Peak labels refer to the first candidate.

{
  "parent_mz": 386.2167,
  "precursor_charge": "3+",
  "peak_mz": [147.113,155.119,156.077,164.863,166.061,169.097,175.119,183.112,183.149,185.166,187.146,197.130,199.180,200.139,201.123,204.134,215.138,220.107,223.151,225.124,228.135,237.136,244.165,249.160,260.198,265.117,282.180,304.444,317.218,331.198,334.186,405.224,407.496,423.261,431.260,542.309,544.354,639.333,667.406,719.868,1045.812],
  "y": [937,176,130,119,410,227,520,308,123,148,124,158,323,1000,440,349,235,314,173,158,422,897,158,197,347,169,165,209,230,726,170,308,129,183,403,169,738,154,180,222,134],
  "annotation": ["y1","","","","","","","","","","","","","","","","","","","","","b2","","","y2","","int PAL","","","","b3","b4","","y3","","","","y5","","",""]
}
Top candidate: VHPALDTYIK - very high
Formula: C54H85N13O15; Precursor mass error: -0.5 ppm; Matched intensity: 25%; Bonds covered: 7 of 9; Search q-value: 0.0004; From protein: Testis-expressed protein 264 (TEX264, Q9Y6I9); Residues: 151-160; Species: Homo sapiens; Observed mass: 1155.628 Da; Order not shown by the fragments: V1-H2, D6-T7

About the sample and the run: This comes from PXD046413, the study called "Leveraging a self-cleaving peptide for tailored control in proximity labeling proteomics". Taxonomy: Homo sapiens. Sample conditions: material: cells; extract: streptavidin pull-down of biotinylated proteins. Proteins were cut into peptides with trypsin. Source instrument: Q Exactive HF. Fragments with a clear isotope pattern were recalculated as singly charged ions.